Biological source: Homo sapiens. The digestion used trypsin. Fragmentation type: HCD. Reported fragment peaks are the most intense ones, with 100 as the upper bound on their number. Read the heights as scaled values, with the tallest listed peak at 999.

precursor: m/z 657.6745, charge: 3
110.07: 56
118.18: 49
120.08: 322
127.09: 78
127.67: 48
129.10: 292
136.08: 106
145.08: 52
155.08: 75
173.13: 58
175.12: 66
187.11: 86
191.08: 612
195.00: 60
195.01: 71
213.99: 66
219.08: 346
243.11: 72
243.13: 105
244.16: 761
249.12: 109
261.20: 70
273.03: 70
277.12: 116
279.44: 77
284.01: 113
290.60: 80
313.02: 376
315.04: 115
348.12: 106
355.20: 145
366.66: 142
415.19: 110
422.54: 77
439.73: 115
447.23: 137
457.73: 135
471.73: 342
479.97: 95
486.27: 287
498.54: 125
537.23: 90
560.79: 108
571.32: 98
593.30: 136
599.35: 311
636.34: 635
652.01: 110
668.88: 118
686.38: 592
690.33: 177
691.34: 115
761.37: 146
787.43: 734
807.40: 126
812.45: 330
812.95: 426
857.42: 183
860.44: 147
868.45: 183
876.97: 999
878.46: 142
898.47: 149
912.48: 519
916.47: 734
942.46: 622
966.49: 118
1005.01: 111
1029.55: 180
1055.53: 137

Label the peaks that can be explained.
244.16 [y(2)+ +PK] | 486.27 [y(4)+ +NQ] | 599.35 [y(5)+ +I] | 686.38 [y(6)+ +S] | 787.43 [y(7)+ +T] | 916.47 [y(8)+ +E] | 1029.55 [y(9)+ +I] | 668.88 [y(12)++ +PPL] | 812.45 [y(14)++ +MR] | 876.97 [y(15)++ +E] | 912.48 [y(16)++ +A] | 219.08 [b(2)+ +M(ox)A] | 348.12 [b(3)+ +E] | 366.66 [b(6)++ +MRP] | 415.19 [b(7)++ +P] | 942.46 [b(8)+ +L] | 471.73 [b(8)++] | 1055.53 [b(9)+ +I] | 129.10 [y(1)-H2O+] | 355.20 [y(3)-NH3+] | 898.47 [y(8)-H2O+] | 868.45 [y(15)-NH3++] | 155.08 [b(2)-CH4SO+] | 878.46 [b(8)-CH4SO+] | 191.08 [a(2)+] | 636.34 [precursor-CH4SO+++] | 243.11 [int(NQ)] | 243.13 [int(IE)] | 812.95 [y(14)++ iso1]

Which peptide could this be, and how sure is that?
M(ox)AEMRPPLIETSINQPK - 99%

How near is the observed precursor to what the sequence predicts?
Taking 657.6728 as the calculated m/z, the error equals +2.6 ppm.

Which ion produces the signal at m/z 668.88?
The ion observed at m/z 668.88 is y(12)++. It represents the last 12 residues (PPLIETSINQPK), charge 2+.

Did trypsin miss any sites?
There are none.

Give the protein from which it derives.
Erbin (ERBIN, Q96RT1), residues 609 to 625.